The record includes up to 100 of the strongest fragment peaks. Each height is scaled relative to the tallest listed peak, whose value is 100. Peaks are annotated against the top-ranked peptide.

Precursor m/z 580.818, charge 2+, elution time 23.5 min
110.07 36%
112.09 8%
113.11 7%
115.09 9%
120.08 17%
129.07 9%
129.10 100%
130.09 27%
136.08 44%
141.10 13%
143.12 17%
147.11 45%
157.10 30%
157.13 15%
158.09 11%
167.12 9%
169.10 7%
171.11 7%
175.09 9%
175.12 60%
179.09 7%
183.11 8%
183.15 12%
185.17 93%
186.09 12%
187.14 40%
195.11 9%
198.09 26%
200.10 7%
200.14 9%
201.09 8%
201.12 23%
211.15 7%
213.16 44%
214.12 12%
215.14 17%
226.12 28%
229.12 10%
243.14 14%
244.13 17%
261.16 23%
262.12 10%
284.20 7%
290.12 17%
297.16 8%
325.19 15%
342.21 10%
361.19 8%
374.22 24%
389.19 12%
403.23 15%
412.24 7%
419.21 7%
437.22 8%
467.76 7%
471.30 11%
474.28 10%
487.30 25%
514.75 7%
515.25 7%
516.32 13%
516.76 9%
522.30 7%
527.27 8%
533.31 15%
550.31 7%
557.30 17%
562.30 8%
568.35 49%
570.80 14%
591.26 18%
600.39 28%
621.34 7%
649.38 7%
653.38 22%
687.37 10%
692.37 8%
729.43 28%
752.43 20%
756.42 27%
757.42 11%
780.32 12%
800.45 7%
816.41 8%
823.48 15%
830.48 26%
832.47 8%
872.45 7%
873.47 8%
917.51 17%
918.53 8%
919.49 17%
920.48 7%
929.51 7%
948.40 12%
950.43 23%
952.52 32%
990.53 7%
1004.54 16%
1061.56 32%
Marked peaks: 175.12 is y1 | 374.22 is y3 | 487.30 is y4 | 600.39 is y5 | 729.43 is y6 | 830.48 is y7 | 917.51 is y8 | 1004.54 is y9 | 1061.56 is y10 | 157.10 is b2 | 244.13 is b3 | 158.09 is y1-NH3 | 226.12 is b3-H2O | 129.10 is a2 | 112.09 is Imm-R-NH3
Assignment: VGSSTELIAQR
Certainty: 99%
Modified residues: none | Calculated mass: 1159.6197 Da | Matched intensity: 26% | Bond coverage: 9 of 10 | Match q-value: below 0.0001

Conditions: Digest: trypsin. Fragmentation: HCD.